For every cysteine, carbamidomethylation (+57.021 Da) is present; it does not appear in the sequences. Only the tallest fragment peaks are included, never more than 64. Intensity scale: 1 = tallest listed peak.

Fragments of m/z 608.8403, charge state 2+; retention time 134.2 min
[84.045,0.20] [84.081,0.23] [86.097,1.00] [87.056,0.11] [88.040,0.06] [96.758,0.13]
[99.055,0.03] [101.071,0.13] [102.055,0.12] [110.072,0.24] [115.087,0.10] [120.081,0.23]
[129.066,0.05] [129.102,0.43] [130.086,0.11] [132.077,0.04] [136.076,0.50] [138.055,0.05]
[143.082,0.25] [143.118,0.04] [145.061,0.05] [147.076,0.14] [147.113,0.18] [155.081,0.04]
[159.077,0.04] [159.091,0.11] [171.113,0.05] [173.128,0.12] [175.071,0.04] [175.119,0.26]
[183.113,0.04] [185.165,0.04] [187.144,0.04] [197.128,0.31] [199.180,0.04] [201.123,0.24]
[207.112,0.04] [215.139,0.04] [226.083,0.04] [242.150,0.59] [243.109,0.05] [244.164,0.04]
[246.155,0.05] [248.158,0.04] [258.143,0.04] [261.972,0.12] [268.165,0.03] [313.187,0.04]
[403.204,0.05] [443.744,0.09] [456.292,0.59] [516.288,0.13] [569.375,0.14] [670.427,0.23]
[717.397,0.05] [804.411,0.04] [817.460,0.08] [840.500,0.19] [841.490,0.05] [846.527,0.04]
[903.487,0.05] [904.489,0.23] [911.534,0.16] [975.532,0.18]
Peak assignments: 175.12 -> y1 +R | 246.16 -> y2 +A | 456.29 -> y4 +PI | 569.38 -> y5 +L | 670.43 -> y6 +T | 817.46 -> y7 +M[+15.9949] | 904.49 -> y8 +S | 975.53 -> y9 +A | 143.08 -> b2 +AA | 242.15 -> b3 +V | 313.19 -> b4 +A | 443.74 -> y8-H2O 2+ | 911.53 -> y9-CH4SO | 115.09 -> a2 | 143.12 -> AV-CO internal | 159.08 -> AS internal | 171.11 -> AV internal | 187.14 -> TL-CO internal | 197.13 -> TL-H2O internal | 215.14 -> TL internal | 258.14 -> VAS internal | 86.10 -> L/I immonium
Leading candidate: AAVASM[+15.9949]TLPIAR
P(correct): 0.99
Other possibilities: -
Modified residues: oxidation on M6; Formula: C52H93N15O16S; Intensity explained: 49%; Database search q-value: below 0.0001; Protein match: 3-hydroxyacyl-CoA dehydrogenase type-2 (TRIADDRAFT_51183, B3SD51)

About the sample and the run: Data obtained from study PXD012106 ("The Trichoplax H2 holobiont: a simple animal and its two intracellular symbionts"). Material from Trichoplax sp. H2 was analysed. Enzyme: trypsin. Data were collected with HCD fragmentation on Q Exactive.